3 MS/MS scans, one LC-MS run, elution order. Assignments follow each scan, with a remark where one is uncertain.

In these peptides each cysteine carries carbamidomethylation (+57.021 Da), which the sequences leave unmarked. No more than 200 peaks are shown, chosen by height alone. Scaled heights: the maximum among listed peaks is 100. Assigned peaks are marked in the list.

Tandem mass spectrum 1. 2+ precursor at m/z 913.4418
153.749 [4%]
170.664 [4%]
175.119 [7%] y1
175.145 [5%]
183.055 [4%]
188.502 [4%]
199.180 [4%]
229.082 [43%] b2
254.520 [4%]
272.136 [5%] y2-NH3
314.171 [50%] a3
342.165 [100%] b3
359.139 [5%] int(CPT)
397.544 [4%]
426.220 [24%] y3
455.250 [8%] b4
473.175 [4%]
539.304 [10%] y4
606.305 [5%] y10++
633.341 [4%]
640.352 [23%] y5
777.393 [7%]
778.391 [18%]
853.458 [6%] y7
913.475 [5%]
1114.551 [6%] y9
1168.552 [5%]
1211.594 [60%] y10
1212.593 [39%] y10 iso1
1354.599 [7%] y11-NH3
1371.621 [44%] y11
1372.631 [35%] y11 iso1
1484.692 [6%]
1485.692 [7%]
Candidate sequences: {"(fo)-EALICPTCNVTIHNR": "90%"}
Calculated mass: 1824.8611 Da; Explained intensity: 84%; Bonds covered: 10 of 14; Species: Mus musculus

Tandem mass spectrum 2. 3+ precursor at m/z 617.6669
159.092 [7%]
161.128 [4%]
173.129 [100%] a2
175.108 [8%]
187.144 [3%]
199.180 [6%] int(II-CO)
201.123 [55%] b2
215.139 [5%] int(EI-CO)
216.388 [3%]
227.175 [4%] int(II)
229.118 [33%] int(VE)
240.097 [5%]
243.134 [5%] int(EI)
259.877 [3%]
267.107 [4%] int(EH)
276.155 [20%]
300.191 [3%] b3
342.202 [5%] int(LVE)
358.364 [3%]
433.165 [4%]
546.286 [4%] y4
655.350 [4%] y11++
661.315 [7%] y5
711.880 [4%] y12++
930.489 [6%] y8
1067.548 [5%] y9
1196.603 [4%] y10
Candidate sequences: {"SLVEIIEHGLVDE(me)QQK": "55%", "SLVEIIEHGLVDEQQK(me)": "30%"}
These differ only in where the modification sits.
Species: Mus musculus

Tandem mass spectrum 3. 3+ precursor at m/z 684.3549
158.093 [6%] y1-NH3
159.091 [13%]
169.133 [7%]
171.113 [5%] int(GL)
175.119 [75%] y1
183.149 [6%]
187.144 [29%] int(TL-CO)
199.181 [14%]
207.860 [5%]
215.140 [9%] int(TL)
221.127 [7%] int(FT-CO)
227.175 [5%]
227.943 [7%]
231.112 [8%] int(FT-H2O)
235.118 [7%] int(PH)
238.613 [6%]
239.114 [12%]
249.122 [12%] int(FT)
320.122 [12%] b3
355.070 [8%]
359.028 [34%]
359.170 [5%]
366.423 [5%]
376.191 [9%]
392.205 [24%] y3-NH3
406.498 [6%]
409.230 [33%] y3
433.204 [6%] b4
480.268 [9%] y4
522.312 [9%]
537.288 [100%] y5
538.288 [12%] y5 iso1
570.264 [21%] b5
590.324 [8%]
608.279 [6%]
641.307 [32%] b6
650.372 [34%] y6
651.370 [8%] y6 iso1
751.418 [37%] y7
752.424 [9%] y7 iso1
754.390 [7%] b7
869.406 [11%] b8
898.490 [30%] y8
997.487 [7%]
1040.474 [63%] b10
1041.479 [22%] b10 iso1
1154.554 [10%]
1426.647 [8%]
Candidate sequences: {"(fo)-GAYIHALDNGLFTLGAPHR": "85%"}
Calculated mass: 2050.0385 Da; Explained intensity: 77%; Bonds covered: 14 of 18; Species: Mus musculus

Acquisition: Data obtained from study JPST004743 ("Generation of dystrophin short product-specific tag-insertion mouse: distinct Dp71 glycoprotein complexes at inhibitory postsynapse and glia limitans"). The specimen is from Mus musculus. For digestion, trypsin was used. Run on Q Exactive, fragmented with HCD.